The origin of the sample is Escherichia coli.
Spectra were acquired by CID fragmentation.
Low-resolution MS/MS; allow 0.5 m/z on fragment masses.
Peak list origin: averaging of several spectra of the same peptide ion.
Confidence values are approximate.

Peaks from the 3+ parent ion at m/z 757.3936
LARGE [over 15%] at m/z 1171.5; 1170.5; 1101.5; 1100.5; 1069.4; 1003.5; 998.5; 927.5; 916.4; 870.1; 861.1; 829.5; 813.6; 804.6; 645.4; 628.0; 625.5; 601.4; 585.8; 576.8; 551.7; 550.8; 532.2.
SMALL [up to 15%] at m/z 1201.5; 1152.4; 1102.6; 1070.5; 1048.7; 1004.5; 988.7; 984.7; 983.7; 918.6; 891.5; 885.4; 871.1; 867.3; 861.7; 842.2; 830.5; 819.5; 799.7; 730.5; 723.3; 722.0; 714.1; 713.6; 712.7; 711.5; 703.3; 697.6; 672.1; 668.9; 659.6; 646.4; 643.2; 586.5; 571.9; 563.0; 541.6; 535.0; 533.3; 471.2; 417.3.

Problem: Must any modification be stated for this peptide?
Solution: No, none to report.

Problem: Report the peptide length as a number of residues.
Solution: The peptide has 21 residues.

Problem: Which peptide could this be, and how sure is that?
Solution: LYGHVADELATPSSAILDIER
P(correct): 99%

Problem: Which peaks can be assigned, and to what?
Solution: 417.3 -> y3; 471.2 -> b4; 532.2 -> y4; 533.3 -> y4 isotope; 550.8 -> y10++; 576.8 -> b11-H2O++; 585.8 -> b11++; 601.4 -> y11++; 645.4 -> y5; 646.4 -> y5 isotope; 813.6 -> b16++; 829.5 -> y7; 830.5 -> y7 isotope; 867.3 -> b8-H2O; 870.1 -> b17++; 885.4 -> b8; 916.4 -> y8; 918.6 -> b18-H2O++; 927.5 -> b18++; 998.5 -> b9; 1003.5 -> y9; 1004.5 -> y9 isotope; 1048.7 -> b20++; 1069.4 -> b10; 1070.5 -> b10 isotope; 1100.5 -> y10; 1101.5 -> y10 isotope; 1170.5 -> b11; 1171.5 -> b11 isotope; 1201.5 -> y11